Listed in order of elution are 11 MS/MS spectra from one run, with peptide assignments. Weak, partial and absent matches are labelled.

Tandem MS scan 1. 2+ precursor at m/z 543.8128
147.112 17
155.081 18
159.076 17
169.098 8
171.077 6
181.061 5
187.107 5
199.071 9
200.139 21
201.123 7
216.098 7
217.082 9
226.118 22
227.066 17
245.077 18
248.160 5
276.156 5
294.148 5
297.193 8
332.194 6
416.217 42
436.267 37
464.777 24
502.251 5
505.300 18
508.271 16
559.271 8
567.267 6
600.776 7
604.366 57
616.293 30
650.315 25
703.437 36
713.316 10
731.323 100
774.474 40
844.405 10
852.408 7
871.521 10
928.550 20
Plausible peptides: {"SAGPAVVK(+58.01)ATK": 0.75}
Peak annotations:
m/z 147.112: y(1)
m/z 248.160: y(2)
m/z 505.300: y(4)
m/z 604.366: y(5)
m/z 703.437: y(6)
m/z 774.474: y(7)
m/z 871.521: y(8)
m/z 436.267: y(8)++
m/z 928.550: y(9)
m/z 464.777: y(9)++
m/z 159.076: b(2)
m/z 216.098: b(3)
m/z 226.118: int. AGP

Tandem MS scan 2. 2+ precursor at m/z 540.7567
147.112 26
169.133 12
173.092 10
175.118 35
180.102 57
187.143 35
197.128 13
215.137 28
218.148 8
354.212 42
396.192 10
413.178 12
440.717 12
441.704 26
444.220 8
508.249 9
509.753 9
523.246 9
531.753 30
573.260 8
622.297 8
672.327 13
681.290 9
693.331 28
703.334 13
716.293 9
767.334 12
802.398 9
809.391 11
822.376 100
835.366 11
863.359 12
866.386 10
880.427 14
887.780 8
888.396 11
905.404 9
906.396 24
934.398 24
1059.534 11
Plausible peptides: {"EAAHVEGFAK with a sodium ion in place of a proton (+21.982 Da); the site is not settled": 0.90}
Peak annotations:
m/z 147.112: y(1)
m/z 218.148: y(2)
m/z 573.260: y(5)
m/z 672.327: y(6)
m/z 809.391: y(7)
m/z 880.427: y(8)
m/z 440.717: y(8)++
m/z 508.249: b(5)
m/z 716.293: b(7)
m/z 863.359: b(8)
m/z 934.398: b(9)
m/z 396.192: y(7)-H2O++
m/z 173.092: a(2)
m/z 835.366: a(8)
m/z 531.753: parent-H2O++

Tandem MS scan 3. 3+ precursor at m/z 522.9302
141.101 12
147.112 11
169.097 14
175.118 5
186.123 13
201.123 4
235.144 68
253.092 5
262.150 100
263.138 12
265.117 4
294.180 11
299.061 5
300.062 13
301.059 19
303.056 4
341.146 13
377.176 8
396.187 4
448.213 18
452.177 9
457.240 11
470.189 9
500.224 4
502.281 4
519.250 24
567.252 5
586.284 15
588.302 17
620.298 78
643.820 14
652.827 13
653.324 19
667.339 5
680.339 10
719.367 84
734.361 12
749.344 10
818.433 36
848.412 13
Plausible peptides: {"VYEGDK(+57.02)VVTAADSR": 0.90}
Peak annotations:
m/z 175.118: y(1)
m/z 262.150: y(2)
m/z 377.176: y(3)
m/z 448.213: y(4)
m/z 519.250: y(5)
m/z 620.298: y(6)
m/z 719.367: y(7)
m/z 818.433: y(8)
m/z 502.281: y(9)++
m/z 588.302: y(11)++
m/z 652.827: y(12)++
m/z 734.361: y(13)++
m/z 263.138: b(2)
m/z 749.344: b(6)
m/z 848.412: b(7)
m/z 653.324: b(12)++
m/z 643.820: y(12)-H2O++
m/z 235.144: a(2)
m/z 201.123: int. VT
m/z 457.240: int. GDK(+57.02)V

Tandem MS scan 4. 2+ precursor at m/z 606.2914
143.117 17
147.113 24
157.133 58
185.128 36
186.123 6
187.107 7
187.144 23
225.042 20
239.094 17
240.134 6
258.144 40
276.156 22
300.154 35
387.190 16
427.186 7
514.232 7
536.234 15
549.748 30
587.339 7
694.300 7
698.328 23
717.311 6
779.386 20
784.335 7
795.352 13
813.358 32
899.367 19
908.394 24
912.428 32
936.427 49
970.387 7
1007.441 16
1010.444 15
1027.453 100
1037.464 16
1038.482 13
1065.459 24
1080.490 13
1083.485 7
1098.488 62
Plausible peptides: {"LADVDSAIEEK with a sodium ion in place of a proton (+21.982 Da); the site is not settled": 0.90}
Peak annotations:
m/z 147.113: y(1)
m/z 276.156: y(2)
m/z 813.358: y(7)
m/z 912.428: y(8)
m/z 1027.453: y(9)
m/z 514.232: y(9)++
m/z 1098.488: y(10)
m/z 549.748: y(10)++
m/z 185.128: b(2)
m/z 300.154: b(3)
m/z 536.234: b(5)
m/z 694.300: b(7)
m/z 936.427: b(9)
m/z 258.144: y(2)-H2O
m/z 387.190: y(3)-H2O
m/z 795.352: y(7)-H2O
m/z 1080.490: y(10)-H2O
m/z 157.133: a(2)

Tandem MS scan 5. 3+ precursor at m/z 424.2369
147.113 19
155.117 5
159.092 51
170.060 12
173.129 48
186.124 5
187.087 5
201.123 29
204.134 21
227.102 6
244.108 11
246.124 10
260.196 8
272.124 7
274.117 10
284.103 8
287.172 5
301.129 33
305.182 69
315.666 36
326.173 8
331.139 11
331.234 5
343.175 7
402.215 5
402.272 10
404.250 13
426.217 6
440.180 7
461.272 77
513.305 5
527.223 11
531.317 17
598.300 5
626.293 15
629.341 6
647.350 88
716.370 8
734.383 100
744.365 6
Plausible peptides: {"YHPEVIEAALK picked at isotope +1": 0.90}
Peak annotations:
m/z 147.113: y(1)
m/z 260.196: y(2)
m/z 331.234: y(3)
m/z 402.272: y(4)
m/z 531.317: y(5)
m/z 301.129: b(2)
m/z 527.223: b(4)
m/z 626.293: b(5)
m/z 513.305: y(5)-H2O
m/z 598.300: a(5)

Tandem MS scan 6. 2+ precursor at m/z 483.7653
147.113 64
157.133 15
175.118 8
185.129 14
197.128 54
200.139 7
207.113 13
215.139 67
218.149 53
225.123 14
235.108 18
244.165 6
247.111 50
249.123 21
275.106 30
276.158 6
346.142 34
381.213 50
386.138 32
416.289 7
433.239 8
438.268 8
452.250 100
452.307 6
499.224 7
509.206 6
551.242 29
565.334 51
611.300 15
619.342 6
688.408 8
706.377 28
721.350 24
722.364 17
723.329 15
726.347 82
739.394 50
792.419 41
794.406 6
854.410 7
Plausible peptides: {"GGLSVDIGVK with a sodium ion in place of a proton (+21.982 Da) (unlocalised)": 0.40}
Peak annotations:
m/z 147.113: y(1)
m/z 416.289: y(4)
m/z 739.394: y(7)
m/z 551.242: b(6)
m/z 721.350: b(8)
m/z 722.364: y(7)-NH3
m/z 200.139: a(3)

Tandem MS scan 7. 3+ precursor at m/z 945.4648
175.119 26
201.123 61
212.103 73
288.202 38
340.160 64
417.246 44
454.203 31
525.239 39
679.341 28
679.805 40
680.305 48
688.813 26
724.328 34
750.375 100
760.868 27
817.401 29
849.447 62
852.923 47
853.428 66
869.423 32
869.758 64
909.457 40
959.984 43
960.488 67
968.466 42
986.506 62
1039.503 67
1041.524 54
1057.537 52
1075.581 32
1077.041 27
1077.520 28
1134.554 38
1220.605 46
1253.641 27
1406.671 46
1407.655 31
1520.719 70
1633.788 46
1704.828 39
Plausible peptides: {"MPAFSGDATSVAGTTALTLADSGVAAGTYK picked at isotope +3": 0.60}
Peak annotations:
m/z 853.428: y(9)
m/z 968.466: y(10)
m/z 1039.503: y(11)
m/z 1253.641: y(13)

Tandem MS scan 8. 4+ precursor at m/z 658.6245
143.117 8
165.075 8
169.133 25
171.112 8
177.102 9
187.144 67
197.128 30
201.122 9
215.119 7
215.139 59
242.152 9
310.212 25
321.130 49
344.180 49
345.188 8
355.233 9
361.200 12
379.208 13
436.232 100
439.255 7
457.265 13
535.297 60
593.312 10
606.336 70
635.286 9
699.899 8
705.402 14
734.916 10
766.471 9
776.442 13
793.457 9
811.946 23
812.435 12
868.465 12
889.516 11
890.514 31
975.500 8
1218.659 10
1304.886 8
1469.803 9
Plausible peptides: {"TLELPVLIQPGLHDDVLAVAVGFGR picked at isotope +2": 0.99}
Peak annotations:
m/z 379.208: y(3)
m/z 436.232: y(4)
m/z 535.297: y(5)
m/z 606.336: y(6)
m/z 705.402: y(7)
m/z 776.442: y(8)
m/z 889.516: y(9)
m/z 1218.659: y(12)
m/z 811.946: y(16)++
m/z 215.139: b(2)
m/z 344.180: b(3)
m/z 457.265: b(4)
m/z 766.471: b(7)
m/z 361.200: y(3)-H2O
m/z 197.128: b(2)-H2O
m/z 439.255: b(4)-H2O
m/z 812.435: b(15)-H2O++
m/z 187.144: a(2)
m/z 143.117: int. GL-CO
m/z 171.112: int. GL
m/z 242.152: int. IQ
m/z 310.212: int. LPV
m/z 355.233: int. LIQ
m/z 890.514: y(9) isotope

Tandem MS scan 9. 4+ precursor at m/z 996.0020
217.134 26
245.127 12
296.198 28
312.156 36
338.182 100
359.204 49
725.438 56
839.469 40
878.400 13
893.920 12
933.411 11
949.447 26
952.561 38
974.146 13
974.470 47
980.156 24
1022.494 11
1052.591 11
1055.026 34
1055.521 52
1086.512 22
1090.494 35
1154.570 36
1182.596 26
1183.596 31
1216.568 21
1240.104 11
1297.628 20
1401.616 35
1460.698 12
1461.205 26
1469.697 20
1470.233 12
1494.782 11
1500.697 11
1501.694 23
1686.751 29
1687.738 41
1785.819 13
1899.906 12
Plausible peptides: {"LSLVSTSNAAVPFTNN(+0.98)GPTPLLVADVWEHAYYVDYR": 0.45, "LSLVSTSNAAVPFTNNGPTPLLVADVWEHAYYVDYR picked at isotope +1": 0.05}
Deamidation and a 13C precursor both add about 1 Da.
Peak annotations (best match):
m/z 338.182: y(2)
m/z 878.400: y(6)
m/z 949.447: y(7)
m/z 1086.512: y(8)
m/z 1401.616: y(10)
m/z 1500.697: y(11)
m/z 1686.751: y(13)
m/z 1785.819: y(14)
m/z 1055.026: y(17)++
m/z 1182.596: y(20)++
m/z 1240.104: y(21)++
m/z 1469.697: y(25)++
m/z 980.156: y(25)+++
m/z 1460.698: y(25)-H2O++
m/z 1461.205: y(25)-NH3++
m/z 296.198: b(3)-H2O
m/z 1055.521: y(17)++ isotope

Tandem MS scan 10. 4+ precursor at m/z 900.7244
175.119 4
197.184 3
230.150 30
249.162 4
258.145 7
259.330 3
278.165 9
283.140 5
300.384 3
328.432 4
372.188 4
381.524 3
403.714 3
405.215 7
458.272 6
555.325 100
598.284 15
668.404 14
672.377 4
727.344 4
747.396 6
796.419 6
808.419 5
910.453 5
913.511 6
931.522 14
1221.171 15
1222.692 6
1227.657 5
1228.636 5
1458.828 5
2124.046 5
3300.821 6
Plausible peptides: {"YIQITAGLAPGAGLSDVVNSAVAAMSTGENALPPSVR picked at isotope +2": 0.55}
Peak annotations:
m/z 175.119: y(1)
m/z 458.272: y(4)
m/z 555.325: y(5)
m/z 278.165: y(5)++
m/z 668.404: y(6)
m/z 405.215: b(3)
m/z 747.396: b(7)
m/z 931.522: b(9)
m/z 672.377: b(6)-H2O
m/z 913.511: b(9)-H2O
m/z 249.162: a(2)
m/z 258.145: int. GLS
m/z 283.140: int. PGAG
m/z 372.188: int. VNSA

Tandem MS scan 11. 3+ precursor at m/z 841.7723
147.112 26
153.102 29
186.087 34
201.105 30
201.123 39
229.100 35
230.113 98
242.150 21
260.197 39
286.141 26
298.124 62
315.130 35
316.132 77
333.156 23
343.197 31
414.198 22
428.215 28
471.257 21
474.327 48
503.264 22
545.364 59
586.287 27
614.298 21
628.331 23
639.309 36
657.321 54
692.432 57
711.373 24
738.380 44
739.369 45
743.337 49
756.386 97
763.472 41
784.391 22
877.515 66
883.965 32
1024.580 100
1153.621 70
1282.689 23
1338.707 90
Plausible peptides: {"TQLQDAVPMSLGQEFNAFATLLK picked at isotope +1": 0.99}
Peak annotations:
m/z 147.112: y(1)
m/z 260.197: y(2)
m/z 474.327: y(4)
m/z 545.364: y(5)
m/z 692.432: y(6)
m/z 763.472: y(7)
m/z 877.515: y(8)
m/z 1024.580: y(9)
m/z 1153.621: y(10)
m/z 1338.707: y(12)
m/z 883.965: y(16)++
m/z 230.113: b(2)
m/z 343.197: b(3)
m/z 471.257: b(4)
m/z 586.287: b(5)
m/z 657.321: b(6)
m/z 756.386: b(7)
m/z 639.309: b(6)-H2O
m/z 738.380: b(7)-H2O
m/z 739.369: b(7)-NH3
m/z 186.087: int. GQ
m/z 201.105: int. PM-CO
m/z 201.123: int. SL
m/z 229.100: int. PM
m/z 242.150: int. QL
m/z 286.141: int. DAV
m/z 298.124: int. PMS-H2O
m/z 315.130: int. QDA
m/z 316.132: int. PMS
m/z 333.156: int. FNA
m/z 414.198: int. QDAV
m/z 428.215: int. LQDA
m/z 614.298: int. PMSLGQ

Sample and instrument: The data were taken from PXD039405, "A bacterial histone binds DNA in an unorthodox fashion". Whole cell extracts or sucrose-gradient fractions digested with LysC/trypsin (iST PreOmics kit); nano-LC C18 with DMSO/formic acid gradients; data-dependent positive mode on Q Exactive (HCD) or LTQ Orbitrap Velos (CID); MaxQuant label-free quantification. Experimental condition: organism: Bdellovibrio bacteriovorus; material: cells; extract: whole cell extract; method: Q Exactive, HCD, 120 min gradient. The digesting enzyme was trypsin. The data were collected using HCD fragmentation.